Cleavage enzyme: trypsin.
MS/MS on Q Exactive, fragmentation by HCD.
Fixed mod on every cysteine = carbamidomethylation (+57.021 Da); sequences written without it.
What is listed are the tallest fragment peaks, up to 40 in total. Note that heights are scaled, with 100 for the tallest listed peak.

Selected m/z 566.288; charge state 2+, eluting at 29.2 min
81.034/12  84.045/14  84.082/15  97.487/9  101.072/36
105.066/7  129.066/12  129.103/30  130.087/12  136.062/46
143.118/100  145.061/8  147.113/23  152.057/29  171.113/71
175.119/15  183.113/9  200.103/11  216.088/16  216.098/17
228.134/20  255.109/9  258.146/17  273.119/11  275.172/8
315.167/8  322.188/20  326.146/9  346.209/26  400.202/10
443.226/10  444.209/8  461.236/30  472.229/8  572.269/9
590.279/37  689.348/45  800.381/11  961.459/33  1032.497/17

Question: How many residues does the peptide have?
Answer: Number of residues: 11.

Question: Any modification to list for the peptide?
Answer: No, there is none to report.

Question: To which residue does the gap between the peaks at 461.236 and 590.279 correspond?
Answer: Delta = 129.043; match: glutamate (E) (residue mass 129.043).

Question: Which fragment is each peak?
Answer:
imm(E-H2O) 84.045
imm(K-NH3) 84.082
imm(Q) 101.072
internal AG 129.066
y1-H2O+ 129.103
y1-NH3+ 130.087
a2+ 143.118
internal GS 145.061
y1+ 147.113
b2+ 171.113
internal AQ 200.103
internal SQ 216.098
b3+ 228.134
internal GSQ-H2O 255.109
y2-NH3+ 258.146
internal GSQ 273.119
y2+ 275.172
b4+ 315.167
y3+ 346.209
y7-H2O++ 400.202
b5+ 443.226
y4-NH3+ 444.209
y4+ 461.236
y9-H2O++ 472.229
y5-H2O+ 572.269
y5+ 590.279
y6+ 689.348
y7-NH3+ 800.381
y9+ 961.459
y10+ 1032.497

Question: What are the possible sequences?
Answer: VAGSQVEDAQK
Probability: 0.99
Runners-up: none